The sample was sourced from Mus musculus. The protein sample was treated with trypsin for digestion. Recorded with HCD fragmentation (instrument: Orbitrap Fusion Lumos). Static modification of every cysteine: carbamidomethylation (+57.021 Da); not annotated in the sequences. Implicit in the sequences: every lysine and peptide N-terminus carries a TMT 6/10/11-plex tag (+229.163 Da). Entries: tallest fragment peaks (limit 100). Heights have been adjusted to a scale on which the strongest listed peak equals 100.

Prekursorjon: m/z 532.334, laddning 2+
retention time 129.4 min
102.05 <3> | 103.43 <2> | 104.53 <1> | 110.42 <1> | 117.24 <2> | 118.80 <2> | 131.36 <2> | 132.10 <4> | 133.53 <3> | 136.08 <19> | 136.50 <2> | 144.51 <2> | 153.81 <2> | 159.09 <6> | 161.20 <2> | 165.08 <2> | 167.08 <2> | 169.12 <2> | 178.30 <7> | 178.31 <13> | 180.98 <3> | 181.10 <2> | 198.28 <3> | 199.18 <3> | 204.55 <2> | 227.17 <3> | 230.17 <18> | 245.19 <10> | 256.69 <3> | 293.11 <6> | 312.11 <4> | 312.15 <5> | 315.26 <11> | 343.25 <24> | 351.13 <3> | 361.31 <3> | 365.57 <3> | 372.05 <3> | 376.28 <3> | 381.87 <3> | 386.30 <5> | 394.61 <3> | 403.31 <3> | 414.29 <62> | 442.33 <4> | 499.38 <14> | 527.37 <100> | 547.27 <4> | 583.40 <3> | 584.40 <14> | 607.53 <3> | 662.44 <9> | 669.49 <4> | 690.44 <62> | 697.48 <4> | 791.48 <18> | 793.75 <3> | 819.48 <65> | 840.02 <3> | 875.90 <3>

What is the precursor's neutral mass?
1062.653 Da, the result of (m/z minus 1.00728) times 2.

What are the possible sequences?
IAIYELL
Match probability: 98%

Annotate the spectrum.
132.10 [y1], 245.19 [y2], 343.25 [b1], 414.29 [b2], 527.37 [b3], 690.44 [b4], 819.48 [b5], 227.17 [y2-H2O], 315.26 [a1], 386.30 [a2], 499.38 [a3], 662.44 [a4], 791.48 [a5], 293.11 [internal YE], 102.05 [imm. E], 136.08 [imm. Y], 230.17 [whole tag]

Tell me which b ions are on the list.
b1, b2, b3, b4 and b5.

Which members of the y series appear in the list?
y1 and y2.

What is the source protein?
Small ribosomal subunit protein eS10 (Rps10, P63325), residues 9 to 15; the same sequence is also encoded elsewhere (other genes: 1).

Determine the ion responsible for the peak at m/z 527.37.
m/z 527.37 is due to b3, that is, the first 3 residues (IAI), charge 1+.